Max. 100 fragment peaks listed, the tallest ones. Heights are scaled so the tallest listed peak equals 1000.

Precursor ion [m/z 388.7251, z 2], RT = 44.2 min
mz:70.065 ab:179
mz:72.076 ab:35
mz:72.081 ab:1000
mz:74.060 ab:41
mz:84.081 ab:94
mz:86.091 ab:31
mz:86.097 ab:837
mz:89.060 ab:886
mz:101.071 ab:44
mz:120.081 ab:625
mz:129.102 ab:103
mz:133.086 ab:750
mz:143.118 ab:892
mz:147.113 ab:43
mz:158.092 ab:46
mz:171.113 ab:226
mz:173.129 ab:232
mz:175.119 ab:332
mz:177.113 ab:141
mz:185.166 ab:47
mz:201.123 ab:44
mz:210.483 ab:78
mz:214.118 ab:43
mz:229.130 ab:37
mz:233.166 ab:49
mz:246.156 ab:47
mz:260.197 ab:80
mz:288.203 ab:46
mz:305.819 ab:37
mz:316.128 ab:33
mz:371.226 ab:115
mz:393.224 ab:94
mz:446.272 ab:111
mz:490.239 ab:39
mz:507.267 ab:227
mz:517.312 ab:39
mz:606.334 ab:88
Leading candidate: GLVNFAR
Est. probability: 99%
Also possible: nothing close
PTMs: none
Elemental formula: C35H57N11O9
Precursor error: +2.0 ppm
Explained intensity: 58%
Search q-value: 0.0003
Source protein: Dense granule protein GRA12 (BN1205_082410, B9QDT9)
Protein positions: 400-406
Measured neutral mass: 775.436 Da
Interpreted peaks: Imm-V = 72.081, Imm-L/I = 86.097, Imm-F = 120.081, a2 = 143.118, y1-NH3 = 158.092, b2 = 171.113, y1 = 175.119, internal-VN = 214.118, y2-NH3 = 229.130, y2 = 246.156, y3 = 393.224, y4-NH3 = 490.239, y4 = 507.267, y5 = 606.334

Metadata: Species of origin: Toxoplasma gondii RH. The sample: strain: RH; material: tachyzoites (purified from human foreskin fibroblasts); treatment: biotin 160 µM; time: 18 h; medium: D10 medium on human foreskin fibroblasts; extract: streptavidin pull-down of biotinylated proteins, on-bead trypsin digest. The sample was digested using trypsin. Instrument of acquisition: Q Exactive.